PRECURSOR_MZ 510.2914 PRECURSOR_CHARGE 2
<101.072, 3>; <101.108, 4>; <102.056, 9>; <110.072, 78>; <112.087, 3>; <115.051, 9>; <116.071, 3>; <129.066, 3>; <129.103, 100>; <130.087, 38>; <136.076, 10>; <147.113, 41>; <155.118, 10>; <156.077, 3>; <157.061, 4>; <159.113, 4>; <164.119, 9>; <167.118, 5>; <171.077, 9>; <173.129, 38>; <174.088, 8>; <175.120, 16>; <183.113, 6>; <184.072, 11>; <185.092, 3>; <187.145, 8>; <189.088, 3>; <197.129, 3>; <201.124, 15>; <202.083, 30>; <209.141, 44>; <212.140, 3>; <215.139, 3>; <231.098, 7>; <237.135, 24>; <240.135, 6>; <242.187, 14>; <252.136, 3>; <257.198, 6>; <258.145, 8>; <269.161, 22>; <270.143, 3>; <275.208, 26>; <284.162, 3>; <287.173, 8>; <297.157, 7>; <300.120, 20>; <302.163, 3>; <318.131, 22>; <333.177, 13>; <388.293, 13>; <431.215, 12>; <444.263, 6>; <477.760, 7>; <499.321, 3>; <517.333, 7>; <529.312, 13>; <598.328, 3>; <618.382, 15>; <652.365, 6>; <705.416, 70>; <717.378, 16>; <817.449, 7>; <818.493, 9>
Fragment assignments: {"147.113": "y1+", "275.208": "y2+", "388.293": "y3+", "517.333": "y4+", "618.382": "y5+", "705.416": "y6+", "818.493": "y7+", "115.051": "b2+", "202.083": "b3+", "129.103": "y1-H2O+", "130.087": "y1-NH3+", "257.198": "y2-H2O+", "499.321": "y4-H2O+", "444.263": "y8-H2O++", "184.072": "b3-H2O+", "297.157": "b4-H2O+", "174.088": "a3+", "240.135": "int(GSL-H2O)", "258.145": "int(GSL)", "300.120": "int(STE-H2O)", "318.131": "int(STE)", "431.215": "int(LSTE)", "101.108": "imm K", "102.056": "imm E"}
Best match: GGSLSTEIKK, probability 99%
Modified residues: none | Calculated mass: 1018.5659 Da | Precursor error: +2.3 ppm | Explained intensity: 52% | Cleavages seen: 8 of 9 | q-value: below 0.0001 | Species: Neurospora crassa | Observed mass: 1018.568 Da

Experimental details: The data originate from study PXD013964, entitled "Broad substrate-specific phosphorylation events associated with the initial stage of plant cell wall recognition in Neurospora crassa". Source organism: Neurospora crassa. Experimental condition: strain: FGSC 2489; genotype: wild type; medium: Vogel's salts, pre-grown on 2% sucrose; treatment: D-xylose; dose: 2 mM; time: 2 minute. The protease used was trypsin. Recorded on Q Exactive.